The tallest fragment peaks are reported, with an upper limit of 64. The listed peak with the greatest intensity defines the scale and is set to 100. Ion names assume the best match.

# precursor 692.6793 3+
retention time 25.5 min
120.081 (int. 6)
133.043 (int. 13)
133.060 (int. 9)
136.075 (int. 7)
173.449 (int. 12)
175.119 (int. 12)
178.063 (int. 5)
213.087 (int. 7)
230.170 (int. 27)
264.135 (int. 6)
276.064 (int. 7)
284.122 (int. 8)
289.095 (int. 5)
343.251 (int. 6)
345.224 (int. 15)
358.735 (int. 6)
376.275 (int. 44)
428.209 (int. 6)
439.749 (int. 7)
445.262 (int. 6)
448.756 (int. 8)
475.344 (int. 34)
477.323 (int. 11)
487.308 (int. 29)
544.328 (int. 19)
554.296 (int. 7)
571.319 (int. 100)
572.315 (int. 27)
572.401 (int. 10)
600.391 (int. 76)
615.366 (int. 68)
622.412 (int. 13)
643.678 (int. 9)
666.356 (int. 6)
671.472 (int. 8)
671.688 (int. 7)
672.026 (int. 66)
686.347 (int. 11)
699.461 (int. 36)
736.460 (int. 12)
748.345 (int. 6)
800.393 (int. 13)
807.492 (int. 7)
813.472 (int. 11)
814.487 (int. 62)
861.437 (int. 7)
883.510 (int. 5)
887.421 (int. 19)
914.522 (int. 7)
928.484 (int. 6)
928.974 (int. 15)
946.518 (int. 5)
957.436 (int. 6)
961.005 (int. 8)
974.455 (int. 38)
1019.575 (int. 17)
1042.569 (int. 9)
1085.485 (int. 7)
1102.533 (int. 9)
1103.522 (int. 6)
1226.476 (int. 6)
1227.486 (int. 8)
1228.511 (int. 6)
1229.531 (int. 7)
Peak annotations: 175.119 [y1 +R]; 345.224 [y3 +GL]; 571.319 [y5 +PE]; 686.347 [y6 +D]; 800.393 [y7 +N]; 887.421 [y8 +S]; 974.455 [y9 +S]; 343.251 [b1 +[+229.1629]-I]; 487.308 [b3 +GS]; 600.391 [b4 +L]; 699.461 [b5 +V]; 814.487 [b6 +D]; 554.296 [y5-NH3]; 957.436 [y9-NH3]; 1085.485 [y10-NH3]; 572.401 [a4]; 213.087 [internal DP]; 276.064 [internal DC[+57.0215]]; 284.122 [internal PEG]; 289.095 [internal C[+57.0215]Q]; 133.043 [immonium C(cam)]; 230.170 [tag ion]
Top hit: [+229.1629]-IGSLVDC[+57.0215]QSSNDPEGLR (very strong)
Modified residues: a TMT 6/10/11-plex tag on the N-terminus and carbamidomethylation on C7
Monoisotopic mass: 2075.0156 Da
Error: +0.2 ppm
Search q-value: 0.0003
Precursor neutral mass: 2075.016 Da

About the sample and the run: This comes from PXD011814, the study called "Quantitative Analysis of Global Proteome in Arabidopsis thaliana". The origin of the sample is Arabidopsis thaliana. The sample: material: seedling. Cleaved with trypsin. The spectra come from Q Exactive, and fragmentation was by HCD.